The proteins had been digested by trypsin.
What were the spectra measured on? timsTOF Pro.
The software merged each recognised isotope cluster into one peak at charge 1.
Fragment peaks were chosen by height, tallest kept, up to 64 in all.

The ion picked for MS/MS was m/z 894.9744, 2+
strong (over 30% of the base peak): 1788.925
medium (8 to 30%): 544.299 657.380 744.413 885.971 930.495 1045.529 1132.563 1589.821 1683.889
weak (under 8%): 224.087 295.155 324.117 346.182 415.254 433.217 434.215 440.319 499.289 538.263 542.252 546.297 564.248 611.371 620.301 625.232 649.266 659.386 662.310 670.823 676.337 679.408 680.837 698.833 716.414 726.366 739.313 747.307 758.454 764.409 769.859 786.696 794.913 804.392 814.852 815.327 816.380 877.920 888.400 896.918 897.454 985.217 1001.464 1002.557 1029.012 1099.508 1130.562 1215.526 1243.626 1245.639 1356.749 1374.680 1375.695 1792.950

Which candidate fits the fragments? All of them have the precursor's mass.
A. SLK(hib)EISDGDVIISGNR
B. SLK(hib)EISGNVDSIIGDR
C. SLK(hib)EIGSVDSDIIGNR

A; SLK(hib)EISDGDVIISGNR.

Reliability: 0.90
Interpreted peaks:
1788.925	precursor
1132.563	y11
885.971	precursor-H2O(2+)
657.380	b5
544.299	b4
930.495	y9
1683.889	y15-H2O
1045.529	y10
744.413	b6
1245.639	y12
546.297	y5
758.454	y7
794.913	y14(2+)
1243.626	b11
1375.695	y13 13C
415.254	b3
346.182	y3
1356.749	b12
716.414	a6
1374.680	y13
659.386	y6
433.217	y4
1130.562	b10